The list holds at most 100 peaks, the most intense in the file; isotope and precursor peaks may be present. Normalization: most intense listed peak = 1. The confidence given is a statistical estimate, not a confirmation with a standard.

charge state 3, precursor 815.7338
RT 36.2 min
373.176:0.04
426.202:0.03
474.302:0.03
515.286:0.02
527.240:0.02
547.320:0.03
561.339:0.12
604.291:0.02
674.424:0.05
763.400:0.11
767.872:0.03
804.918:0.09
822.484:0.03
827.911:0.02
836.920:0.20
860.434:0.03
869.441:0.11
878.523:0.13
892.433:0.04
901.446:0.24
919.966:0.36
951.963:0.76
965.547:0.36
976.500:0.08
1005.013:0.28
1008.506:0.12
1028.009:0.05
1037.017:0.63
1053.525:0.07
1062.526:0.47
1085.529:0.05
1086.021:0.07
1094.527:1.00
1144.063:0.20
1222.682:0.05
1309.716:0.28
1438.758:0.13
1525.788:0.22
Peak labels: y(4)+ (474.30); y(5)+ +S (561.34); y(6)+ +I (674.42); y(8)+ +GF (878.52); y(9)+ +S (965.55); y(10)++ +K (547.32); y(11)+ +E (1222.68); y(12)+ +S (1309.72); y(13)+ +E (1438.76); y(14)+ +S (1525.79); y(14)++ (763.40); y(15)++ +M(+15.99) (836.92); y(16)++ +E (901.45); y(17)++ +T (951.96); y(18)++ +L (1008.51); y(19)++ +G (1037.02); y(20)++ +D (1094.53); y(21)++ +V (1144.06); b(4)+ (373.18); y(15)-CH4SO++ (804.92); y(15)-H2O++ (827.91); y(16)-CH4SO++ (869.44); y(16)-H2O++ (892.43); y(17)-CH4SO++ (919.97); y(18)-CH4SO++ (976.50); y(19)-CH4SO++ (1005.01); y(19)-H2O++ (1028.01); y(20)-CH4SO++ (1062.53); y(20)-H2O++ (1085.53)
Interpretation: SAVDGLTEM(+15.99)SESEKSGFISLVSR
Certainty: 0.99
Precursor error: +2.2 ppm
Intensity explained: 95%

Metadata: Organism(s): Arabidopsis thaliana. Enzyme used for proteolysis: trypsin. Spectra from Q Exactive.